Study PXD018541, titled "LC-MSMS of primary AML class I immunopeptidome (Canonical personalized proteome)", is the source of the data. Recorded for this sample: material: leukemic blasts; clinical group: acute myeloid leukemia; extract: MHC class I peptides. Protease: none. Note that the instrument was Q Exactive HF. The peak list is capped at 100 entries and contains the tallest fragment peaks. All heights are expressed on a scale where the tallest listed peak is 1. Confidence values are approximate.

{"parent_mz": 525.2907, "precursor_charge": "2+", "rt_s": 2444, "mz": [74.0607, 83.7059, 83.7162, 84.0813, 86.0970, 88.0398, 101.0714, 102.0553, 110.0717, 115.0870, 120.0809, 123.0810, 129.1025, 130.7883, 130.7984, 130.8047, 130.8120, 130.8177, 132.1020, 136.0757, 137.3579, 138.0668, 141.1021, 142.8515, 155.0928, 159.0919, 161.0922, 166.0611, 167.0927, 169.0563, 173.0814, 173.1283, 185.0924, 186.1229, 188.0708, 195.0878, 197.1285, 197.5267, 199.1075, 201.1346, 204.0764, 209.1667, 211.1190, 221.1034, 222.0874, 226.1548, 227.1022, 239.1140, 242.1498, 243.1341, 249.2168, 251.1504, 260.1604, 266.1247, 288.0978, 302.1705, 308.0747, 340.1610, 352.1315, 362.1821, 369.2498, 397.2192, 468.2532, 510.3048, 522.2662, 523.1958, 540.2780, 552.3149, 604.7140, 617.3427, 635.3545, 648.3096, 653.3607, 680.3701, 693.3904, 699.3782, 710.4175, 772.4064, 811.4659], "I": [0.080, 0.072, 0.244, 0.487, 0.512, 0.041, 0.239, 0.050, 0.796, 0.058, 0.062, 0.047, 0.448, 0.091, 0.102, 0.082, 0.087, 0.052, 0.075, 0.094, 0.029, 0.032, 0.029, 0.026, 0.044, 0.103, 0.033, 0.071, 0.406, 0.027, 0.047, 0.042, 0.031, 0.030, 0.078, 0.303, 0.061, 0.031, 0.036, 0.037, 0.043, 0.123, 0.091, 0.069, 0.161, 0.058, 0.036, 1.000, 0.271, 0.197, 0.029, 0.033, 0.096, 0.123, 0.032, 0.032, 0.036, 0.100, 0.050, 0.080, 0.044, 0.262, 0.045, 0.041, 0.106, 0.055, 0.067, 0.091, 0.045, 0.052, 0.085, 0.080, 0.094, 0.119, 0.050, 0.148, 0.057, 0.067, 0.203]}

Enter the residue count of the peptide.
Peptide length = 9 residues.

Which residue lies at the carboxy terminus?
Leucine or isoleucine, L/I.

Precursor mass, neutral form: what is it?
M = (m/z − 1.00728) × 2 = 1048.567 Da.

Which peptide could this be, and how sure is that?
THTTVIHQL [0.99]

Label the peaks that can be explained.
[(239.1140, "b(2)"), (110.0717, "immonium H"), (86.0970, "immonium L/I"), (242.1498, "y(2)-H2O"), (397.2192, "y(3)"), (101.0714, "immonium Q"), (811.4659, "y(7)"), (243.1341, "y(2)-NH3"), (266.1247, "internal HQ"), (522.2662, "b(5)-H2O"), (340.1610, "b(3)"), (260.1604, "y(2)"), (653.3607, "b(6)"), (211.1190, "a(2)"), (635.3545, "b(6)-H2O"), (74.0607, "a(1)"), (132.1020, "y(1)"), (221.1034, "b(2)-H2O"), (772.4064, "b(7)-H2O"), (540.2780, "b(5)"), (710.4175, "y(6)"), (693.3904, "y(6)-NH3"), (510.3048, "y(4)"), (251.1504, "internal IH"), (302.1705, "internal TTV")]

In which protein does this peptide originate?
LETM1 domain-containing protein 1 (LETMD1, Q6P1Q0), residues 278 to 286.

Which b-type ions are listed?
b2, b3, b5 and b6.

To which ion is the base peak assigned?
That's b(2) at m/z 239.1140, in other words the first 2 residues (TH), charge 1+.

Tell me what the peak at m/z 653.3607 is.
m/z 653.3607 corresponds to b(6), i.e. the first 6 residues (THTTVI), charge 1+.